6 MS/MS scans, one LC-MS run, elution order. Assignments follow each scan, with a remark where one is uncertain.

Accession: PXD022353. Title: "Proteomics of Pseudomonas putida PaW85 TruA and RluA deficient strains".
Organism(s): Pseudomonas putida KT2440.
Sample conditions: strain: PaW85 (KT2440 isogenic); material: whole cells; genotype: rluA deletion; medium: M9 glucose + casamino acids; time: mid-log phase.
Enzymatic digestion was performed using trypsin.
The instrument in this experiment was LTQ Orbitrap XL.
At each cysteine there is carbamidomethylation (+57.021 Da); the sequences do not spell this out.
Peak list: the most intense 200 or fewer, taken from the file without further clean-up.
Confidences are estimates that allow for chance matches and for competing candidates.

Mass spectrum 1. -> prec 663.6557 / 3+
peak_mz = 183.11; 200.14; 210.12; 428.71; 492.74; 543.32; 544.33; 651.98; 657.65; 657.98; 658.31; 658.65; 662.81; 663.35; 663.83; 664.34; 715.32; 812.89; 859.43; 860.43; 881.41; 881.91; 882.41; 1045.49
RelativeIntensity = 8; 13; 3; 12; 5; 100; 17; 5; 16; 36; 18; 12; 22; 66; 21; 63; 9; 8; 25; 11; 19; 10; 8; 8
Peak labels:
mz,ion
543.32,y5+
859.43,y9+
1045.49,y11+
812.89,y18++
881.41,y19++
210.12,b2-H2O+
428.71,b9-NH3++
492.74,b11-NH3++
200.14,a2+
657.65,p-H2O+++
657.98,p-NH3+++
544.33,y5+ 13C
860.43,y9+ 13C
881.91,y19++ 13C
882.41,y19++ 13C2
Candidates, best first:
1) QVHSVAHGGAGEGGSDPSIAR | probable
Molecular formula: C81H129N29O30; Monoisotopic mass: 1987.9460 Da; Stretches of unproven order: Q1-V2, S4-A10, G11-E12, G13-D16, P17-R21

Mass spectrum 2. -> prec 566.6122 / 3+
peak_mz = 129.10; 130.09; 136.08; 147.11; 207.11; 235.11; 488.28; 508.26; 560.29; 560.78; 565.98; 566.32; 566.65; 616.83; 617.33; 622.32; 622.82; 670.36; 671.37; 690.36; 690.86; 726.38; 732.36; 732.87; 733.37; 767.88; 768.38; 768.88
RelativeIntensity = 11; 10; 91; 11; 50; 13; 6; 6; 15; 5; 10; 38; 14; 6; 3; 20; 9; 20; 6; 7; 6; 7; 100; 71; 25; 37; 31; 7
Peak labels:
mz,ion
488.28,y4+
508.26,y8++
622.32,y10++
732.36,y12++
767.88,y13++
235.11,b2+
207.11,a2+
136.08,imm. Y
622.82,y10++ 13C
732.87,y12++ 13C
733.37,y12++ 13C2
768.38,y13++ 13C
768.88,y13++ 13C2
Candidates, best first:
1) YAGYIDRQQDEIAR | probable
Molecular formula: C73H112N22O25; Monoisotopic mass: 1696.8169 Da; Stretches of unproven order: G3-Y4, I5-D6, R7-D10, E11-R14

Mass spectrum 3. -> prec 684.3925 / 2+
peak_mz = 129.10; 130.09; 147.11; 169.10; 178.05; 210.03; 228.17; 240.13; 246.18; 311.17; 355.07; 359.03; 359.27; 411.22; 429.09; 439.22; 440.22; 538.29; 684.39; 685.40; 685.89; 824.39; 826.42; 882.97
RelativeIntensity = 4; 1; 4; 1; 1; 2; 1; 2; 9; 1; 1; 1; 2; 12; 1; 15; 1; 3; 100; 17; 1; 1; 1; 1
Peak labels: nothing assigned
Candidates, best first: no confident match

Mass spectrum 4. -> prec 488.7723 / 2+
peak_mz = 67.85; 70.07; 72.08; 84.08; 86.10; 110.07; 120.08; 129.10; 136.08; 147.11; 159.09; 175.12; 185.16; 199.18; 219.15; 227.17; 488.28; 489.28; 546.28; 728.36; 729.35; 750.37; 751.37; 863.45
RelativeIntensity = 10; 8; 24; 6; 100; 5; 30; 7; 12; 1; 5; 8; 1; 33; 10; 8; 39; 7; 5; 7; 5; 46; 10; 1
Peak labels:
mz,ion
175.12,y1+
546.28,y4+
750.37,y6+
863.45,y7+
227.17,b2+
199.18,a2+
86.10,imm. L/I
120.08,imm. F
159.09,imm. W
751.37,y6+ 13C
Candidates, best first:
1) LLGFGQWR | possible
2) LIGFGQWR | possible

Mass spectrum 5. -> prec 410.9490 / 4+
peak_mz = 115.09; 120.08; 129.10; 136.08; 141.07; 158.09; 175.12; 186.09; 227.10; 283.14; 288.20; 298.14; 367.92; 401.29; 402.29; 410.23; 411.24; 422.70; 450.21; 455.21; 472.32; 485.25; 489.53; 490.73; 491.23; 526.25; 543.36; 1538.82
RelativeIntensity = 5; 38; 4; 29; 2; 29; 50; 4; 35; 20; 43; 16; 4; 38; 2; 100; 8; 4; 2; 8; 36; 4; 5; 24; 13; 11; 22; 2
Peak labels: nothing assigned
Candidates, best first: unidentified

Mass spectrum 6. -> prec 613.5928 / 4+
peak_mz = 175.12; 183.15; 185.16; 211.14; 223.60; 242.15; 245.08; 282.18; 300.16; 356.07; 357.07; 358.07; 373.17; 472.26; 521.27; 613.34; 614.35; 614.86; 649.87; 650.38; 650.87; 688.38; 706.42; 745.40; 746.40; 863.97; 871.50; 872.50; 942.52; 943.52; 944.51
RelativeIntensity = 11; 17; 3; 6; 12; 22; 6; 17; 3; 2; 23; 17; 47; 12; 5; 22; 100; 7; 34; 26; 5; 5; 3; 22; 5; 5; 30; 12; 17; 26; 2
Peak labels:
mz,ion
871.50,y7+
942.52,y8+
649.87,y12++
706.42,y13++
863.97,y16++
242.15,b2+
282.18,internal LAP
300.16,internal LAD
650.38,y12++ 13C
650.87,y12++ 13C2
872.50,y7+ 13C
Candidates, best first:
1) LQLADLAADELATALAPLKDRDK | probable
Molecular formula: C107H183N29O36; Monoisotopic mass: 2450.3381 Da; Stretches of unproven order: L1-Q2, L3-A7, A8-E10, A12-L15, P17-K23